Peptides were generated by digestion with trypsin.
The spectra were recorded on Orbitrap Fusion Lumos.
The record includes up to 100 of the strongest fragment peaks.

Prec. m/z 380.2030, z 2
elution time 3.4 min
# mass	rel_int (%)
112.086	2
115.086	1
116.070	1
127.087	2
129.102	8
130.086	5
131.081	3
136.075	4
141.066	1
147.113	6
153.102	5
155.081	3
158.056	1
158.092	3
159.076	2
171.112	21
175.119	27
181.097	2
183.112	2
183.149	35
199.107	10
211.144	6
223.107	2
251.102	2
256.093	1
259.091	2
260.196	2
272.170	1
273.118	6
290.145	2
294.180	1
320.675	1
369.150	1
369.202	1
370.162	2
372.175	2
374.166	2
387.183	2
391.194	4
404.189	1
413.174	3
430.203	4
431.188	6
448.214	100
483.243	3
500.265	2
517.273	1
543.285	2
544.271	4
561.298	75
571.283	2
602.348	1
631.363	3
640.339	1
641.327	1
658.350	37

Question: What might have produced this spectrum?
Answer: TPIGTDR (0.99)

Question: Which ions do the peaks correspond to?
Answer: 112.086 immonium R-17, 131.081 internal GT-28, 141.066 internal GT-18, 158.092 y1-17, 159.076 internal GT, 171.112 a2, 175.119 y1, 181.097 b2-18, 183.149 internal PI-28, 199.107 b2, 211.144 internal PI, 273.118 y2-17, 290.145 y2, 294.180 b3-18, 320.675 y6-18^2, 374.166 y3-17, 387.183 internal IGTD, 391.194 y3, 430.203 y4-18, 431.188 y4-17, 448.214 y4, 543.285 y5-18, 544.271 y5-17, 561.298 y5, 640.339 y6-18, 641.327 y6-17, 658.350 y6